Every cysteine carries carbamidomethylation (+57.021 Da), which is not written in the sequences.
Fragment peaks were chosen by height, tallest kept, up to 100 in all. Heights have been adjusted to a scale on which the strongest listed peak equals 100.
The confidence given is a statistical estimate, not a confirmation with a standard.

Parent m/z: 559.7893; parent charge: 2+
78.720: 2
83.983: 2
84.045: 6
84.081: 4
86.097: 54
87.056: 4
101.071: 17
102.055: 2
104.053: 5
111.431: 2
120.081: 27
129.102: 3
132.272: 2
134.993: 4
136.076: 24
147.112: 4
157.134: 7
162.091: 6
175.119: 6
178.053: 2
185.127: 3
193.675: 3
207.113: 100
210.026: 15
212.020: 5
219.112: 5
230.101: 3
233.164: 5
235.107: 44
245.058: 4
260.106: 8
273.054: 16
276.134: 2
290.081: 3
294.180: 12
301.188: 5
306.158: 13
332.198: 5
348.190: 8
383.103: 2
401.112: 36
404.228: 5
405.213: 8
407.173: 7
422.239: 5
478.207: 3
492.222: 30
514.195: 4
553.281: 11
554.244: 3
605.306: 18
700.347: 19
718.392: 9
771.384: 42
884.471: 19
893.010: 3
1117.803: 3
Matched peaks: 147.11 y1, 294.18 y2, 422.24 y3, 553.28 y4, 700.35 y5, 771.38 y6, 884.47 y7, 235.11 b2, 348.19 b3, 129.10 y1-H2O, 404.23 y3-H2O, 405.21 y3-NH3, 207.11 a2, 157.13 internal IA-CO, 185.13 internal IA, 219.11 internal AF, 260.11 internal MQ, 276.13 internal QF, 332.20 internal FIA, 407.17 internal FMQ, 478.21 internal AFMQ, 554.24 internal FMQF, 84.05 Q-NH3 immonium, 84.08 K-NH3 immonium, 86.10 L/I immonium, 101.07 Q immonium, 104.05 M immonium, 120.08 F immonium
Peptide: SFIAFMQFK (secure)
Mods: none
Molecular formula: C55H79N11O12S
Monoisotopic mass: 1117.5630 Da
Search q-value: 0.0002
Neutral mass: 1117.564 Da
Stretches of unproven order: S1-F2

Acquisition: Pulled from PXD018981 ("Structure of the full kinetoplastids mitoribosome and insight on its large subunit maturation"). Species in the dataset: Leishmania tarentolae and Trypanosoma cruzi cruzi. Digestion of the proteins employed trypsin. Acquired on Q Exactive.